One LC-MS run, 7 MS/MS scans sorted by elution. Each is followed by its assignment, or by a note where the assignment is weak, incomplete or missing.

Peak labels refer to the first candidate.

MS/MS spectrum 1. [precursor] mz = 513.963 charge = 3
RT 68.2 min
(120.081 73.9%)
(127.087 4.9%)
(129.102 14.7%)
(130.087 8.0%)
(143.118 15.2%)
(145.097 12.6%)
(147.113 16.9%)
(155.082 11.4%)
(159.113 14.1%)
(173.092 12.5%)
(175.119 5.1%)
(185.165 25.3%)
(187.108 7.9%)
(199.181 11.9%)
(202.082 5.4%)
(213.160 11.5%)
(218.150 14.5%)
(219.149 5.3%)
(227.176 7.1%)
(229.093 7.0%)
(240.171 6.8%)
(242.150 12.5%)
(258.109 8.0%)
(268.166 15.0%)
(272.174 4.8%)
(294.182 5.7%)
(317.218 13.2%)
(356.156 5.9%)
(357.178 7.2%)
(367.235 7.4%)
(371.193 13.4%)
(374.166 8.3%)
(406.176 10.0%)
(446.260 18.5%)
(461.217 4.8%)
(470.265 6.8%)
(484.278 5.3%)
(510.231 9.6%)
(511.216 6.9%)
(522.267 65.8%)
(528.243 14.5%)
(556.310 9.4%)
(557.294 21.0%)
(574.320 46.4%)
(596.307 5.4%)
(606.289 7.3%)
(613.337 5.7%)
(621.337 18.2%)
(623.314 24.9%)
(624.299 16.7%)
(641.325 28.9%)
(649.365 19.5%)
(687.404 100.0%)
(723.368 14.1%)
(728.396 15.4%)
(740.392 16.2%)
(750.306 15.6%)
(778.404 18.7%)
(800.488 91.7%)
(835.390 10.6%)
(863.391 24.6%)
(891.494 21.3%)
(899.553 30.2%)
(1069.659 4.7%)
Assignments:
- y1 +K, 147.113
- y2 +A, 218.150
- y3 +V, 317.218
- y3^2, 159.113
- y4 +E, 446.260
- y5 +Q, 574.320
- y6 +L, 687.404
- y7 +L, 800.488
- y8 +V, 899.553
- y10 +GI, 1069.659
- b2 +AT, 173.092
- b4 +NS, 374.166
- b6 +PG, 528.243
- b7 +I, 641.325
- b8 +V, 740.392
- y1-H2O, 129.102
- y1-NH3, 130.087
- y5-H2O, 556.310
- y5-NH3, 557.294
- b2-H2O, 155.082
- b4-H2O, 356.156
- b6-H2O, 510.231
- b6-NH3, 511.216
- b7-H2O, 623.314
- b7-NH3, 624.299
- b8-NH3, 723.368
- a2, 145.097
- int IV-CO, 185.165
- int LL-CO, 199.181
- int NS, 202.082
- int IV, 213.160
- int LL, 227.176
- int LQ, 242.150
- int QE, 258.109
- int PGI, 268.166
- int QEV, 357.178
- int PGIV, 367.235
- int LQE, 371.193
- int LLQE, 484.278
Top candidate: ATNSPGIVLLQEVAK
Conf.: 99%
Taxon: Sordaria macrospora; Order not fixed by the main ion series: A1-T2, N3-S4

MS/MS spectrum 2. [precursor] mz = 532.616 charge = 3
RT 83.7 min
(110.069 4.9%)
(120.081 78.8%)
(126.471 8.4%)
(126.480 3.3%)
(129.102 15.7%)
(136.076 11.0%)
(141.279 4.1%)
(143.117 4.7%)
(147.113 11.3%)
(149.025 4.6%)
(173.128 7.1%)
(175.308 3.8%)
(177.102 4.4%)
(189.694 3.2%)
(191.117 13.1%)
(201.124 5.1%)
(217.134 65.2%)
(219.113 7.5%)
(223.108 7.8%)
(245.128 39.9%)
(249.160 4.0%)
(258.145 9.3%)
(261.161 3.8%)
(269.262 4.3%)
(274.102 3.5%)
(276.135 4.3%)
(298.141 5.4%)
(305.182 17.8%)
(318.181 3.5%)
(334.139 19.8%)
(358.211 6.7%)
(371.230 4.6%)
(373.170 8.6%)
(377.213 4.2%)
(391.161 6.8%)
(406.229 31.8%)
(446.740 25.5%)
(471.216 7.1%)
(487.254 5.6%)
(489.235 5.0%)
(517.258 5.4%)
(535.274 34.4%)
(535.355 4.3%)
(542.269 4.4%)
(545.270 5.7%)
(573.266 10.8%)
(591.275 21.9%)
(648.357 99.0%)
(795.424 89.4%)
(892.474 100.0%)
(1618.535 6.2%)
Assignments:
- y1 +K, 147.113
- y3 +SA, 305.182
- y4 +T, 406.229
- y5 +E, 535.274
- y6 +L, 648.357
- y7 +F, 795.424
- y8 +P, 892.474
- y8^2, 446.740
- b2 +FA, 219.113
- b3 +D, 334.139
- b6 +SLG, 591.275
- y1-H2O, 129.102
- y2-NH3, 201.124
- y5-H2O, 517.258
- b6-H2O, 573.266
- a2, 191.117
- int PF-CO, 217.134
- int PF, 245.128
- int SLG, 258.145
- int FL, 261.161
- int ADS, 274.102
- int IPF, 358.211
- int SLGI, 371.230
- int DSLG, 373.170
- int PFLE, 487.254
- imm(F), 120.081
Top candidate: FADSLGIPFLETSAK
Conf.: 99%
Taxon: Sordaria macrospora; Order not fixed by the main ion series: F1-A2, S4-G6, S13-A14

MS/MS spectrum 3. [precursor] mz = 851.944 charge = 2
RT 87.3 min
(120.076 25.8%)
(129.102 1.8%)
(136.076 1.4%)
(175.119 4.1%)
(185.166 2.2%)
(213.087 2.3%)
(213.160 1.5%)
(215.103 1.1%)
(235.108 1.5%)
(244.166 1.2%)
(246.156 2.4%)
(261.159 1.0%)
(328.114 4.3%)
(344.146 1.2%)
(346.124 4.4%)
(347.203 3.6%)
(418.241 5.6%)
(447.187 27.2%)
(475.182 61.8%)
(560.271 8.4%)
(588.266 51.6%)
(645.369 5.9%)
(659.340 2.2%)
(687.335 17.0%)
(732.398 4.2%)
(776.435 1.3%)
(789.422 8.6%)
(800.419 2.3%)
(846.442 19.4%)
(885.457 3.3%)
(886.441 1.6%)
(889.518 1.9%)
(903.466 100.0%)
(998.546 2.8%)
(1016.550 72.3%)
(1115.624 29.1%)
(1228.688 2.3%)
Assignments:
- y1 +R, 175.119
- y2 +A, 246.156
- y3 +T, 347.203
- y4 +A, 418.241
- y7 +GGI, 645.369
- y8 +S, 732.398
- y9 +G, 789.422
- y10 +G, 846.442
- y11 +G, 903.466
- y12 +I, 1016.550
- y13 +V, 1115.624
- b2 +(-18.01)-ET, 213.087
- b3 +D, 328.114
- b4 +F, 475.182
- b5 +L, 588.266
- b6 +V, 687.335
- b7 +I, 800.419
- y11-H2O, 885.457
- y11-NH3, 886.441
- y12-H2O, 998.546
- a4, 447.187
- a5, 560.271
- a6, 659.340
- int LV-CO, 185.166
- int LV, 213.160
- int FL, 261.159
Top candidate: (-18.01)-ETDFLVIGGGSGGIATAR
Conf.: 75%

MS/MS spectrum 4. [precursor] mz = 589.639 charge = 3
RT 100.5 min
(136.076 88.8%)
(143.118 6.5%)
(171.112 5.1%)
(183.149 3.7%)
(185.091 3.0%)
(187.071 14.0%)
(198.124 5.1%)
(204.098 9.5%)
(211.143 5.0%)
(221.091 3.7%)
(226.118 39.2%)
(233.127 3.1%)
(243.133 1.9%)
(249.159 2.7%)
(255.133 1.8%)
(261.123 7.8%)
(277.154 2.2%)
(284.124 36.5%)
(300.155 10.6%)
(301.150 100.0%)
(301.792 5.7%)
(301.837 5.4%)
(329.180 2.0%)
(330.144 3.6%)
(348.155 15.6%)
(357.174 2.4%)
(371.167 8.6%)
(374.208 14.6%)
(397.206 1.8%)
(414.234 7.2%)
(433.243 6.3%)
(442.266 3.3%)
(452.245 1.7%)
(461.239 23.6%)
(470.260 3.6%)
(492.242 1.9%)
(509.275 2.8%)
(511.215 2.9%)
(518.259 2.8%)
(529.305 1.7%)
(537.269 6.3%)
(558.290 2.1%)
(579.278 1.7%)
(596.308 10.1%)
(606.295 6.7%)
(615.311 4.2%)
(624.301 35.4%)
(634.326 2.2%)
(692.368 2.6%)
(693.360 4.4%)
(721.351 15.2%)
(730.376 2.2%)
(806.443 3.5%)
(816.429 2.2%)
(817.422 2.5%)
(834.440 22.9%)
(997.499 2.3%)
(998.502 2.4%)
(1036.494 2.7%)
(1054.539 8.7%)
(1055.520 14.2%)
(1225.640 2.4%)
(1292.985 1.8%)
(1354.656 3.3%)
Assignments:
- y2 +QG, 204.098
- y3 +P, 301.150
- y4 +L, 414.234
- b2 +SP, 185.091
- b3 +Y, 348.155
- b4 +I, 461.239
- b5 +Y, 624.301
- b6 +P, 721.351
- b7 +L, 834.440
- b8 +Y, 997.499
- y2-NH3, 187.071
- y3-NH3, 284.124
- y4-NH3, 397.206
- b3-H2O, 330.144
- b5-H2O, 606.295
- b7-H2O, 816.429
- a4, 433.243
- a5, 596.308
- a6, 693.360
- a7, 806.443
- int GL-CO, 143.118
- int GL, 171.112
- int PL-CO, 183.149
- int PQ-CO, 198.124
- int PL, 211.143
- int YG, 221.091
- int PQ, 226.118
- int PY-CO, 233.127
- int EL, 243.133
- int YI-CO, 249.159
- int PY, 261.123
- int YI, 277.154
- int LGE, 300.155
- int GLGE, 357.174
- int PYI, 374.208
- int PYIY, 537.269
- int PYIYP, 634.326
- imm(Y), 136.076
- b8 iso1, 998.502
Top candidate: SPYIYPLYGLGELPQG
Conf.: 99%
Taxon: Sordaria macrospora; Order not fixed by the main ion series: S1-P2, G9-E12, Q15-G16

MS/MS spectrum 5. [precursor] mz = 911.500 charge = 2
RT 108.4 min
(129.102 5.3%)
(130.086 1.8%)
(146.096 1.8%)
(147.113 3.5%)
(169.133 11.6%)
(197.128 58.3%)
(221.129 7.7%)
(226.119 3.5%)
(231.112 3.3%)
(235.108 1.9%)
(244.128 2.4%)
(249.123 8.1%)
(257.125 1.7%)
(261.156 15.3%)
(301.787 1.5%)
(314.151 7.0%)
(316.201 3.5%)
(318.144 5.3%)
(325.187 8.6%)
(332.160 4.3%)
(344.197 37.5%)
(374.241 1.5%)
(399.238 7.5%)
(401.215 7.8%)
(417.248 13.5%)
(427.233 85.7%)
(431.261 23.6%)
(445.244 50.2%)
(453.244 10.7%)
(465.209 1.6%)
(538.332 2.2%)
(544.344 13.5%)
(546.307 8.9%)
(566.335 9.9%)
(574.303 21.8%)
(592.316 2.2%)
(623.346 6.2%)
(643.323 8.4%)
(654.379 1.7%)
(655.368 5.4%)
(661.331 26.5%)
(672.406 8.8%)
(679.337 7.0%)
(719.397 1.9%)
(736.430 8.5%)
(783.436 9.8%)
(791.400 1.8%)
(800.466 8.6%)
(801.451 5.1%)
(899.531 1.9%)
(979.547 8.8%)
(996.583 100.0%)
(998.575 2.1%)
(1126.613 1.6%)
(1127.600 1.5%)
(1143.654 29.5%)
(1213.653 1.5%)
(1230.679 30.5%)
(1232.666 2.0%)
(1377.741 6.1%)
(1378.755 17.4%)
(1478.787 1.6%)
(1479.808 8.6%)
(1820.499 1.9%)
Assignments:
- y1 +K, 147.113
- y2 +N, 261.156
- y3 +I, 374.241
- y4 +G, 431.261
- y5 +L, 544.344
- y6 +Q, 672.406
- y7 +Q, 800.466
- y8 +V, 899.531
- y9 +P, 996.583
- y10 +F, 1143.654
- y11 +S, 1230.679
- y12 +F, 1377.741
- y13 +T, 1478.787
- b2 +(+26.02)-LG, 197.128
- b3 +F, 344.197
- b4 +T, 445.244
- b5 +F, 592.316
- b6 +S, 679.337
- y1-H2O, 129.102
- y1-NH3, 130.086
- y2-NH3, 244.128
- y6-NH3, 655.368
- y7-NH3, 783.436
- y9-NH3, 979.547
- y10-NH3, 1126.613
- y11-NH3, 1213.653
- b4-H2O, 427.233
- b5-H2O, 574.303
- b6-H2O, 661.331
- a2, 169.133
- a3, 316.201
- a4, 417.248
- int FT-CO, 221.129
- int FT-H2O, 231.112
- int FS, 235.108
- int FT, 249.123
- int QQ, 257.125
- int SFP-H2O, 314.151
- int PVQ, 325.187
- int SFP, 332.160
- int PVQQ, 453.244
- int PVQQLG, 623.346
Top candidate: (+26.02)-LGFTFSFPVQQLGINK
Conf.: 90%
Taxon: Sordaria macrospora; Order not fixed by the main ion series: L1-G2

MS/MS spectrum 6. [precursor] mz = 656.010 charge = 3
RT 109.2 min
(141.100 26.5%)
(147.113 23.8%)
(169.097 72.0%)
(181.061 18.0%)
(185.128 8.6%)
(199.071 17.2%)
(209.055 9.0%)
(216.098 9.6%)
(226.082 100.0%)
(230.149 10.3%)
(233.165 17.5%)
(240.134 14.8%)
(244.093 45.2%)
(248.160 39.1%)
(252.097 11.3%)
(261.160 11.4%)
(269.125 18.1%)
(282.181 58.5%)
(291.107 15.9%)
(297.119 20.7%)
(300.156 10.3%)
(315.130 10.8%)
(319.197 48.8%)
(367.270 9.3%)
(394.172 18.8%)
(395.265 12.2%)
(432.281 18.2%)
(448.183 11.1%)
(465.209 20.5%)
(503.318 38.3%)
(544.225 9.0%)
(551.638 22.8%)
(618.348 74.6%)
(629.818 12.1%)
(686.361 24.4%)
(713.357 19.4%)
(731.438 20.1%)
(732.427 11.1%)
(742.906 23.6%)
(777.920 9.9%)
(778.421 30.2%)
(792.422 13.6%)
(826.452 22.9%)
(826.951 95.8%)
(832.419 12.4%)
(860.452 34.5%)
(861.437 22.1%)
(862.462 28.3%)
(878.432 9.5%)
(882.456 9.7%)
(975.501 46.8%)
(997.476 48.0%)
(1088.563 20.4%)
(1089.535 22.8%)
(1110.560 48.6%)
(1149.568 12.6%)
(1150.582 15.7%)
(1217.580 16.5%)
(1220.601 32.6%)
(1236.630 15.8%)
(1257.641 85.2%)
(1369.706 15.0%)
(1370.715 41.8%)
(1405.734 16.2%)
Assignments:
- y1 +K, 147.113
- y2 +T, 248.160
- y3 +A, 319.197
- y4 +I, 432.281
- y5 +A, 503.318
- y6 +D, 618.348
- y7 +I, 731.438
- y8 +E(+21.98), 882.456
- y9 +D, 997.476
- y10 +I, 1110.560
- y11 +F, 1257.641
- y12 +I, 1370.715
- y14^2 +AI, 777.920
- y15^2 +P, 826.452
- b2 +EN, 244.093
- b3 +A, 315.130
- y2-H2O, 230.149
- b2-H2O, 226.082
- b3-H2O, 297.119
- b4-H2O, 394.172
- b5-H2O, 465.209
- b11-H2O, 1217.580
- a2, 216.098
- int AP, 169.097
- int AI, 185.128
- int IF-CO, 233.165
- int APA, 240.134
- int IF, 261.160
- int PAI, 282.181
- int IDA, 300.156
- int PAII, 395.265
Top candidate: ENAPAIIFIDEIDAIATK with a sodium ion in place of a proton (+21.982 Da); the site is not settled
Conf.: 90%
Taxon: Sordaria macrospora

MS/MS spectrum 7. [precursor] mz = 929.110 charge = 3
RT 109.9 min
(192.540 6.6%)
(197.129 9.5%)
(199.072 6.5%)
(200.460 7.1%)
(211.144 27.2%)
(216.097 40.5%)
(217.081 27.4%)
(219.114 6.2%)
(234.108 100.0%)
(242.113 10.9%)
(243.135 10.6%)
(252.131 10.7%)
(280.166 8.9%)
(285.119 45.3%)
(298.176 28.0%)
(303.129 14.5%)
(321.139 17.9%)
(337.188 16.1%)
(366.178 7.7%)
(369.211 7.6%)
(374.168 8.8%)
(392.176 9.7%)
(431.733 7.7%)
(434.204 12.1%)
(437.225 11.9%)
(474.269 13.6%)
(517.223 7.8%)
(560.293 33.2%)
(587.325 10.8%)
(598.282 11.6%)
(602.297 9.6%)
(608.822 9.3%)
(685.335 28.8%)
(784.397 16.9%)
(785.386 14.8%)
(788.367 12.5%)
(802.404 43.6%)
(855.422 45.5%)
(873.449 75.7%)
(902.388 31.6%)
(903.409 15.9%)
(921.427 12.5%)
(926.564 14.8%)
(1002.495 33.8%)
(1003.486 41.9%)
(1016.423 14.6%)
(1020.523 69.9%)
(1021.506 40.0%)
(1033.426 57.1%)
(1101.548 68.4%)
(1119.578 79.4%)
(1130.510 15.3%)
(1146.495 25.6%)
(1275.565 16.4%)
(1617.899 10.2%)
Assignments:
- y2 +TN, 234.108
- y3 +S, 321.139
- y4 +A, 392.176
- b4, 434.204
- b6 +PA, 602.297
- b8 +TV, 802.404
- b9 +A, 873.449
- b10 +F, 1020.523
- b11 +V, 1119.578
- y2-H2O, 216.097
- y2-NH3, 217.081
- y3-H2O, 303.129
- y4-H2O, 374.168
- y10-H2O, 1033.426
- b7-H2O, 685.335
- b8-H2O, 784.397
- b8-NH3, 785.386
- b9-H2O, 855.422
- b10-H2O, 1002.495
- b10-NH3, 1003.486
- int VP, 197.129
- int PI, 211.144
- int AF, 219.114
- int LE, 243.135
- int PIS-H2O, 280.166
- int PIS, 298.176
- int PATV, 369.211
Top candidate: VGYNPATVAFVPISGFNGDNMLEASTN
Conf.: 90%
Taxon: Sordaria macrospora; Order not fixed by the main ion series: V1-N4, P5-A6, T7-V8, P12-E23, T26-N27

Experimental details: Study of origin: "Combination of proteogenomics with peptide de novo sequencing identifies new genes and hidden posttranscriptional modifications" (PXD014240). The biological material was derived from Sordaria macrospora. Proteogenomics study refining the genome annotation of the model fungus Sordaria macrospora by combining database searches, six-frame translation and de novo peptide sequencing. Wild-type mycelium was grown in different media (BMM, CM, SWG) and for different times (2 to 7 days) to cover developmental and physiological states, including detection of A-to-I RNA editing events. Sample conditions: strain: R19027 (wild type); genotype: wild type; genome: PRJNA391581; material: mycelium; time: 7 days; medium: BMM liquid medium; method: trypsin digestion, pH 8. The peptides come from proteins digested with trypsin.